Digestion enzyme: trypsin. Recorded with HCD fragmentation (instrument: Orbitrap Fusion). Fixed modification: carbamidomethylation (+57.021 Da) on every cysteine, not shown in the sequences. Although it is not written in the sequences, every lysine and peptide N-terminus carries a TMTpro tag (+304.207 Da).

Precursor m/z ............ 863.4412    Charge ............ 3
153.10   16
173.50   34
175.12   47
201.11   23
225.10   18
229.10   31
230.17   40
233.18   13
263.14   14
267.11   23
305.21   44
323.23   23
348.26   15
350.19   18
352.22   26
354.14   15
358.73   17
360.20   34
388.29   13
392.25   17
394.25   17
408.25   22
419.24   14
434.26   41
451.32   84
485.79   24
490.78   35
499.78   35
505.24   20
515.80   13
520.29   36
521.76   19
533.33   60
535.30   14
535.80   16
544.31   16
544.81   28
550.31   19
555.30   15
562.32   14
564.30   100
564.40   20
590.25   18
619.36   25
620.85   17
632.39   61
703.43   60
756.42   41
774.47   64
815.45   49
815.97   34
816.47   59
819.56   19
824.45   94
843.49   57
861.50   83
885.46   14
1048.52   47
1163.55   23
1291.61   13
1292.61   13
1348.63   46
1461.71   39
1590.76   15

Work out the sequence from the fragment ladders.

Precursor m/z = 863.4412, charge = 3+, neutral mass = 2587.302 Da.

y ladder, starting at 19.018 for water plus a proton, read from the C-terminus:
y1 175.12: +156.10 = R
y3 419.24: +244.12 = possibly F + P, or L/I + M (order not shown)
y4 520.29: +101.05 = T
y5 619.36: +99.07 = V
y6 756.42: +137.06 = H
y7 885.46: +129.04 = E
y8 1048.52: +163.06 = Y
y9 1163.55: +115.03 = D
y10 1291.61: +128.06 = Q
y11 1348.63: +57.02 = G
y12 1461.71: +113.08 = L/I
y13 1590.76: +129.05 = E
Difference between MH+ and the last y ion: 997.55 = an unassigned stretch

The b ions, taken from the N-terminus, build up from a proton (1.007):
b1 434.26: +433.25 = E with the terminal +304.21
b2 533.33: +99.07 = V
b3 632.39: +99.06 = V
b4 703.43: +71.04 = A
b5 774.47: +71.04 = A
b6 861.50: +87.03 = S

The complement of y 1590.76 lies 137.06 from b 861.50: H

That gives EVVAASHELGQDYEHVT(244.12 Da)R; these steps do not settle the rest. L is written for L/I.

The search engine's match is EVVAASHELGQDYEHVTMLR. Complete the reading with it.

ML weighs 244.125, for the gap of 244.12.
Peptide mass: 2587.303 Da (calculated).

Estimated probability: 99%
Peak identities: 175.12 (y(1)+) | 225.10 (SH internal) | 267.11 (HE internal) | 305.21 (tag ion) | 354.14 (SHE internal) | 419.24 (y(3)+) | 434.26 (b(1)+) | 490.78 (b(7)-H2O++) | 499.78 (b(7)++) | 520.29 (y(4)+) | 533.33 (b(2)+) | 555.30 (b(8)-H2O++) | 564.30 (b(8)++) | 619.36 (y(5)+) | 620.85 (b(9)++) | 632.39 (b(3)+) | 703.43 (b(4)+) | 756.42 (y(6)+) | 774.47 (b(5)+) | 843.49 (b(6)-H2O+) | 861.50 (b(6)+) | 885.46 (y(7)+) | 1048.52 (y(8)+) | 1163.55 (y(9)+) | 1291.61 (y(10)+) | 1292.61 (y(10)+ isotope) | 1348.63 (y(11)+) | 1461.71 (y(12)+) | 1590.76 (y(13)+)